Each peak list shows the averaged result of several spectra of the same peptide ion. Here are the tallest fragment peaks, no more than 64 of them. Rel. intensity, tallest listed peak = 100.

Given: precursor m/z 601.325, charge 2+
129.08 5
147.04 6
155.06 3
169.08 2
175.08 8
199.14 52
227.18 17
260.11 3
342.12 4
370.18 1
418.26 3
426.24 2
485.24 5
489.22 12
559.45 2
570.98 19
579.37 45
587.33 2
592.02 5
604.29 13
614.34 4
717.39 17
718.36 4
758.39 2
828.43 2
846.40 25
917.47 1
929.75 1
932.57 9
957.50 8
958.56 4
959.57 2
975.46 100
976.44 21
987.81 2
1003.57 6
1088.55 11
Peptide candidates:
#1 IIEELDNTVR - 99%
Chemical formula: C51H88N14O19 | Backbone bonds with an ion: 7 of 9 | Order not fixed by the main ion series: N7-V9
Fragment annotation:
129.08 5 <?>
147.04 6 <?>
155.06 3 <?>
169.08 2 <?>
175.08 8 <y_1>
199.14 52 <a_2>
227.18 17 <b_2>
260.11 3 <?>
342.12 4 <?>
370.18 1 <?>
418.26 3 <?>
426.24 2 <?>
485.24 5 <b_4>
489.22 12 <y_4>
559.45 2 <?>
570.98 19 <?>
579.37 45 <?>
587.33 2 <y_5-NH3>
592.02 5 <?>
604.29 13 <y_5>
614.34 4 <?>
717.39 17 <y_6>
718.36 4 <y_6 isotope>
758.39 2 <?>
828.43 2 <y_7-H2O>
846.40 25 <y_7>
917.47 1 <?>
929.75 1 <?>
932.57 9 <?>
957.50 8 <y_8-H2O>
958.56 4 <y_8-H2O isotope>
959.57 2 <?>
975.46 100 <y_8>
976.44 21 <y_8 isotope>
987.81 2 <?>
1003.57 6 <?>
1088.55 11 <y_9>

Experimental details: The sample was prepared from Escherichia coli. The fragments were produced by HCD. Fragment tolerance: 0.5 m/z.